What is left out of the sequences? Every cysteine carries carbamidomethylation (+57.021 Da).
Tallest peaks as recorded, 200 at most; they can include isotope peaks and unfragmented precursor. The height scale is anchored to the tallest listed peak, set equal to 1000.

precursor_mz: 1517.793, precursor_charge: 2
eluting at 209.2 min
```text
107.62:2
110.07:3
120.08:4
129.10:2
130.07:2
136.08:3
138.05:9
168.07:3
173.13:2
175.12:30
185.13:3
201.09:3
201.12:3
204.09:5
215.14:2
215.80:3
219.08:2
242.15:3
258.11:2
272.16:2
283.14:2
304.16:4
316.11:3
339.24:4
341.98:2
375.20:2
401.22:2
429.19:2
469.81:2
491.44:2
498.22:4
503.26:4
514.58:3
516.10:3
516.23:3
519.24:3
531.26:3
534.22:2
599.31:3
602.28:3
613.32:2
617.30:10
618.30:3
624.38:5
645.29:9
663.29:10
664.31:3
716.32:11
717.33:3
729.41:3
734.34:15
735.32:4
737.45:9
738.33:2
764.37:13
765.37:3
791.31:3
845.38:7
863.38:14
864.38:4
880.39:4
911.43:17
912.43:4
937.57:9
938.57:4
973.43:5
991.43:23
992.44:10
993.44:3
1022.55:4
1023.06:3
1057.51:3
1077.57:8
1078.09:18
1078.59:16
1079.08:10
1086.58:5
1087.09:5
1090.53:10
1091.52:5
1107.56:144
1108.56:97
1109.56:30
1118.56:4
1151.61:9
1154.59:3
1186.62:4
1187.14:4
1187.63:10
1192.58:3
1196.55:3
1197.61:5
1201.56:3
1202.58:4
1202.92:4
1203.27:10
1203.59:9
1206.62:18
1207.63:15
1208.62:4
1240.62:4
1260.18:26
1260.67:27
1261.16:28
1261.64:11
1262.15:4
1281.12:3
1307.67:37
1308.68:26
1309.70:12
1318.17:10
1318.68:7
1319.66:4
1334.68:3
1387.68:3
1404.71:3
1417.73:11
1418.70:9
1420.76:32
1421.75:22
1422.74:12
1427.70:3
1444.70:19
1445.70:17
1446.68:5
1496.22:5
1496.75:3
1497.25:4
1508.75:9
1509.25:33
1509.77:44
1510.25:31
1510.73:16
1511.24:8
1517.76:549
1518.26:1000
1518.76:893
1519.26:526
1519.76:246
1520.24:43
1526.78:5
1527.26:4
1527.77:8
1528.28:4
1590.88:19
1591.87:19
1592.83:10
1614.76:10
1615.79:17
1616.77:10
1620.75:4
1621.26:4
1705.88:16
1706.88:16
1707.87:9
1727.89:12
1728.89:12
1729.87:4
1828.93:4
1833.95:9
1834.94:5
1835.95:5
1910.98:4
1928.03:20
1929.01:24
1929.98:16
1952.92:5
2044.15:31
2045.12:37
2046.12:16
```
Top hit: SLAEDFAEQPIKDAVITVPVFFNQAER
Certainty: 0.99
Runners-up: -
Mods: none
Share of listed intensity explained: 22%
Protein match: Hypoxia up-regulated protein 1 (HYOU1, Q9Y4L1)
Residues whose order the peaks leave open: S1-L2, E4-D5, P10-I11, A14-V15, P19-V20
Interpreted peaks: 120.08: immonium F | 173.13: a2 | 175.12: y1 | 185.13: internal LA | 201.09: internal AE | 201.12: b2 | 215.14: internal IT | 258.11: internal EQ | 272.16: b3 | 304.16: y2 | 316.11: internal AED | 339.24: internal PIK | 375.20: y3 | 498.22: b5-H2O | 503.26: y4 | 516.23: b5 | 617.30: y5 | 618.30: y5 13C | 645.29: b6-H2O | 663.29: b6 | 716.32: b7-H2O | 717.33: b7-H2O 13C | 734.34: b7 | 764.37: y6 | 765.37: y6 13C | 845.38: b8-H2O | 863.38: b8 | 864.38: b8 13C | 911.43: y7 | 912.43: y7 13C | 973.43: b9-H2O | 991.43: b9 | 992.44: b9 13C | 993.44: b9 13C2 | 1022.55: y18 2+ | 1023.06: y18 2+ 13C | 1077.57: y19-H2O 2+ | 1078.09: y19-NH3 2+ | 1078.59: y19-NH3 2+ 13C | 1079.08: y19-NH3 2+ 13C2 | 1086.58: y19 2+ | 1087.09: y19 2+ 13C | 1090.53: y9-NH3 | 1107.56: y9 | 1108.56: y9 13C | 1109.56: y9 13C2 | 1186.62: y21 2+ | 1201.56: b11 | 1202.58: b11 13C | 1206.62: y10 | 1207.63: y10 13C | 1208.62: y10 13C2 | 1260.18: y22 2+ | 1307.67: y11 | 1308.68: y11 13C | 1417.73: y25 2+ | 1420.76: y12 | 1421.75: y12 13C | 1444.70: b13 | 1445.70: b13 13C | 1508.75: parent-H2O 2+ | 1509.25: parent-NH3 2+ | 1509.77: parent-NH3 2+ 13C | 1590.88: y14 | 1705.88: y15 | 1706.88: y15 13C | 1707.87: y15 13C2 | 1727.89: b16 | 1728.89: b16 13C | 1828.93: b17 | 1833.95: y16 | 1910.98: b18-NH3 | 1928.03: b18 | 2044.15: y18

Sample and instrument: The origin of the sample is Homo sapiens. The sample: material: prostate tissue (FFPE); method: Super-SILAC spike-in, Q Exactive; extract: whole cell protein extract, FASP, SAX fractionated. Cleaved with trypsin. Precursors were fragmented using HCD.